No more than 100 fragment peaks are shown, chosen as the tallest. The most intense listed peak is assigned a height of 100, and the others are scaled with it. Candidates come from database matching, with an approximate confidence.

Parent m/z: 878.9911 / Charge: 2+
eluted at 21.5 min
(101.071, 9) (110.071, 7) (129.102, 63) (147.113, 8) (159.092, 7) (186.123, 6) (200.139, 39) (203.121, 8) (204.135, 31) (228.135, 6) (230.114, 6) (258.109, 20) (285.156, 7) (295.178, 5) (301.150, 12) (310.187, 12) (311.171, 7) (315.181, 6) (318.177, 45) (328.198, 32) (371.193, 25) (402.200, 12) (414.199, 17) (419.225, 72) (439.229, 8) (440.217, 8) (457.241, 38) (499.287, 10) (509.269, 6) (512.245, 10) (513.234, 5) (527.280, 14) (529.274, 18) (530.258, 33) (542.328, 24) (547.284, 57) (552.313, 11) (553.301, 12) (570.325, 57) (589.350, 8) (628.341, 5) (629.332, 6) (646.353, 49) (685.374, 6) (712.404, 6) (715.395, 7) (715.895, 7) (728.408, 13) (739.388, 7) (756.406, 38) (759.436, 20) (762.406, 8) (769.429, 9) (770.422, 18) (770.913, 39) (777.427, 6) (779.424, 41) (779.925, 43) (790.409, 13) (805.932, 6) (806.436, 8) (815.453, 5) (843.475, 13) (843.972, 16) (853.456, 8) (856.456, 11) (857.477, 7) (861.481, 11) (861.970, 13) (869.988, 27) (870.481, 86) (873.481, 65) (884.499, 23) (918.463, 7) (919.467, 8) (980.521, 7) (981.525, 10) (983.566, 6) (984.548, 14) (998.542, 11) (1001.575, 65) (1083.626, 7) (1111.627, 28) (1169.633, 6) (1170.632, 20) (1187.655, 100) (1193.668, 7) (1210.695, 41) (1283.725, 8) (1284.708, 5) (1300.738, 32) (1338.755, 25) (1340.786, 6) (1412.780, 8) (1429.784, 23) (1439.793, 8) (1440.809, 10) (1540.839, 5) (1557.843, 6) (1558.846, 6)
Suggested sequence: AKQEIWKNIVQTNGK
Conf.: 99%
Molecular formula: C78H129N23O23; Monoisotopic mass: 1755.9632 Da; Explained intensity: 88%; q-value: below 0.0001; Protein match: Uncharacterized protein (Amuc_1099, B2UR40); Protein positions: 194-208; Protein's organism: Akkermansia muciniphila; Measured neutral mass: 1755.968 Da
Labelled peaks: 1187.655 is y(10), 870.481 is p-NH3 2+, 419.225 is y(4), 1001.575 is y(9), 873.481 is y(8), 129.102 is y(1)-H2O, 570.325 is b(5), 547.284 is y(5), 646.353 is y(6), 318.177 is y(3), 779.925 is y(13) 2+ isotope, 1210.695 is b(10), 779.424 is y(13) 2+, 770.913 is y(13)-NH3 2+, 200.139 is b(2), 756.406 is b(6), 457.241 is b(4), 530.258 is y(5)-NH3, 328.198 is b(3), 1300.738 is y(11), 204.135 is y(2), 1111.627 is b(9), 869.988 is p-H2O 2+, 371.193 is internal QEI, 1338.755 is b(11), 542.328 is a(5), 1429.784 is y(12), 884.499 is b(7), 258.109 is internal QE, 759.436 is y(7), 1170.632 is y(10)-NH3, 770.422 is y(13)-H2O 2+, 529.274 is y(5)-H2O, 843.972 is y(14) 2+ isotope, 984.548 is y(9)-NH3, 843.475 is y(14) 2+, 728.408 is a(6), 402.200 is y(4)-NH3, 301.150 is y(3)-NH3, 553.301 is b(5)-NH3, 310.187 is b(3)-H2O, 856.456 is y(8)-NH3, 552.313 is b(5)-H2O, 998.542 is b(8), 499.287 is internal KQEI, 981.525 is b(8)-NH3, 1440.809 is b(12) isotope, 101.071 is Q immonium, 1439.793 is b(12), 439.229 is b(4)-H2O, 440.217 is b(4)-NH3, 806.436 is b(14) 2+ isotope, 147.113 is y(1), 311.171 is b(3)-NH3, 1193.668 is b(10)-NH3, 715.895 is y(12) 2+ isotope, 159.092 is W immonium, 715.395 is y(12) 2+, 1083.626 is a(9), 777.427 is b(13) 2+, 983.566 is y(9)-H2O, 629.332 is y(6)-NH3, 1169.633 is y(10)-H2O, 1558.846 is y(13) isotope, 186.123 is y(2)-H2O, 228.135 is internal NI, 315.181 is internal WK, 230.114 is internal QT, 805.932 is b(14) 2+, 1557.843 is y(13), 628.341 is y(6)-H2O

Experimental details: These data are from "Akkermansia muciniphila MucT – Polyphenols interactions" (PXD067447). Source species: Akkermansia muciniphila ATCC BAA-835. Sample details: strain: MucT (ATCC BAA-835); material: cells; medium: basal medium; treatment: vehicle control; time: 21 h. Proteolysis was carried out with trypsin. Fragmentation by HCD; spectra measured on Orbitrap Exploris 480.